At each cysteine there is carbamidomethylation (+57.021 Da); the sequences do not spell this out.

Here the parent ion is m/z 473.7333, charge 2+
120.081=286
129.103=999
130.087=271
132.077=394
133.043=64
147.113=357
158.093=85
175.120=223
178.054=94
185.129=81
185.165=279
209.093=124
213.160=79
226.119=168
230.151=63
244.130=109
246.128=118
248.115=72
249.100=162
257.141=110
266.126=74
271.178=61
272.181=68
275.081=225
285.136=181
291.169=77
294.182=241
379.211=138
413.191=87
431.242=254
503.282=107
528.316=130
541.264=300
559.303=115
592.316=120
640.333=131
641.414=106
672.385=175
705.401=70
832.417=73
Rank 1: NCIQHFK (confident, 99%)
Calculated mass: 945.4491 Da
Matched intensity: 47%
Bond coverage: 6 of 6
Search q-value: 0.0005
Observed mass: 945.452 Da
Stretches of unproven order: none
Annotated peaks: y1+ +K = 147.113 | y2+ +F = 294.182 | y3+ +H = 431.242 | y4+ +Q = 559.303 | y5+ +I = 672.385 | y6+ +C = 832.417 | b2+ +NC = 275.081 | y1-H2O+ = 129.103 | y1-NH3+ = 130.087 | internal-IQH = 379.211 | imm F = 120.081 | imm C(cam) = 133.043

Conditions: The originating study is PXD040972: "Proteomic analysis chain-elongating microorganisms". Sample details: organism: Clostridium kluyveri-dominated enrichment culture; material: cell pellet; medium: mineral medium. The protease here was trypsin. The mass spectrometer used was Q Exactive, with HCD as the fragmentation method.